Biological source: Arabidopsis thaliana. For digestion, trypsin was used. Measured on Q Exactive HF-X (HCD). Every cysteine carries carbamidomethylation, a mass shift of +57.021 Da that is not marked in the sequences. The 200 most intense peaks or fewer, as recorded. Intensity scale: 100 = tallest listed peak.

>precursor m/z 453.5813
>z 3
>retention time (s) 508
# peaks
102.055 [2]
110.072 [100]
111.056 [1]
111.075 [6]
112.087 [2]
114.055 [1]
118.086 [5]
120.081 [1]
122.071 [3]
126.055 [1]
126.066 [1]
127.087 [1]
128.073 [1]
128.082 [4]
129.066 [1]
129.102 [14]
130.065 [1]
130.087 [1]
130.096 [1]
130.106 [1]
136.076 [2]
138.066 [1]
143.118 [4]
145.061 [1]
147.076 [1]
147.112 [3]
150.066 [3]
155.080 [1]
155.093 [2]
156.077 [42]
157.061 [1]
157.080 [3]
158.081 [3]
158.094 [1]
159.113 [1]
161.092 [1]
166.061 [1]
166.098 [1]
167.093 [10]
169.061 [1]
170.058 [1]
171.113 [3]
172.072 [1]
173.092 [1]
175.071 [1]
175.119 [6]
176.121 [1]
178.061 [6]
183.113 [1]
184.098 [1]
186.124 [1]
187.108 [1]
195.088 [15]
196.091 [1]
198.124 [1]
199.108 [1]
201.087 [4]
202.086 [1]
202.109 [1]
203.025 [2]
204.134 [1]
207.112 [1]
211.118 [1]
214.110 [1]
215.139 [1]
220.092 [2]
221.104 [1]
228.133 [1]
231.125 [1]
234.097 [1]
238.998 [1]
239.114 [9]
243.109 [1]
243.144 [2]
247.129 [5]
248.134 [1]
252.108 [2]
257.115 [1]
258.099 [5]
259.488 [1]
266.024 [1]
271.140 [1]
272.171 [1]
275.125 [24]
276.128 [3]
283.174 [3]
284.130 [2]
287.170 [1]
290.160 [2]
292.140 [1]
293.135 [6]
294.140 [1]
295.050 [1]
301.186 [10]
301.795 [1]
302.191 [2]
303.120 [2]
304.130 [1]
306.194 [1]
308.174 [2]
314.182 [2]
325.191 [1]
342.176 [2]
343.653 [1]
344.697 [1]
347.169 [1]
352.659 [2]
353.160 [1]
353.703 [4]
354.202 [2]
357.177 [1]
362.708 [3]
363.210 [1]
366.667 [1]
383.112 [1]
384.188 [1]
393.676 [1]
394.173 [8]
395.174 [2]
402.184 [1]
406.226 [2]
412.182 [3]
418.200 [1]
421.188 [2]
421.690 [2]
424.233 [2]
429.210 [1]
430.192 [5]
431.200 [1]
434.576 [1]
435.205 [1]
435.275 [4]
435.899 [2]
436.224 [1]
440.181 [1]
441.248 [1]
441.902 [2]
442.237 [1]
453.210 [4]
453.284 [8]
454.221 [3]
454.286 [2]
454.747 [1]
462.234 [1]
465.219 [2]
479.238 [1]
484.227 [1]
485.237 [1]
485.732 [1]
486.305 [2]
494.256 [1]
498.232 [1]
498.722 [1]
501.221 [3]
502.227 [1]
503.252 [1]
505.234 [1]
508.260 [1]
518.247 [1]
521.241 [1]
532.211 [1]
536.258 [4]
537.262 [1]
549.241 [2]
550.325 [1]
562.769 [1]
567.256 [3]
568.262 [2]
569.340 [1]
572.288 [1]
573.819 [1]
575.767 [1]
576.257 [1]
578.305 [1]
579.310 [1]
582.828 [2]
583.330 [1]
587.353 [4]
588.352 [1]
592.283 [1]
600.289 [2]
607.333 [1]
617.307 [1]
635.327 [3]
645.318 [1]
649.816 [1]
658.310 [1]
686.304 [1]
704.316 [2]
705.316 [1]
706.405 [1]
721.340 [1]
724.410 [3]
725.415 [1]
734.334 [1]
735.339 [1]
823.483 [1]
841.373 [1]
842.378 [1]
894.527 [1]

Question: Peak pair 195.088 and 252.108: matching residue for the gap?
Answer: They sit 57.020 apart, and that matches glycine (G) (residue mass 57.021).

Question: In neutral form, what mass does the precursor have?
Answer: It comes to 1357.722 Da, via (m/z − 1.00728) × 3.

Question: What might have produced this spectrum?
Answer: GHGGGVAVHTGKPGK (confident, 99%)

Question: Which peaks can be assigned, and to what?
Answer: 110.072 is immonium H, 111.075 is immonium H 13C, 127.087 is internal-PG-CO, 129.102 is y1-H2O+, 130.087 is y1-NH3+, 143.118 is internal-VA-CO, 147.112 is y1+, 155.080 is internal-PG, 167.093 is a2+, 171.113 is internal-VA, 172.072 is internal-GGG, 186.124 is y2-H2O+, 187.108 is y2-NH3+, 195.088 is b2+, 196.091 is b2+ 13C, 204.134 is y2+, 211.118 is internal-HT-CO, 221.104 is internal-HT-H2O, 228.133 is internal-GVA, 234.097 is b3-H2O+, 239.114 is internal-HT, 252.108 is b3+, 271.140 is internal-GGGV, 283.174 is y3-H2O+, 287.170 is internal-TGK, 301.186 is y3+, 302.191 is y3+ 13C, 308.174 is internal-AVH, 353.703 is y7-H2O++, 354.202 is y7-H2O++ 13C, 362.708 is y7++, 363.210 is y7++ 13C, 424.233 is internal-HTGK, 434.576 is y14+++, 465.219 is b6+, 486.305 is y5+, 508.260 is a7+, 518.247 is b7-H2O+, 536.258 is b7+, 537.262 is b7+ 13C, 569.340 is y6-H2O+, 573.819 is y13-H2O++, 578.305 is b13++, 582.828 is y13++, 583.330 is y13++ 13C, 587.353 is y6+, 588.352 is y6+ 13C, 607.333 is a8+, 635.327 is b8+, 706.405 is y7-H2O+, 724.410 is y7+, 725.415 is y7+ 13C, 823.483 is y8+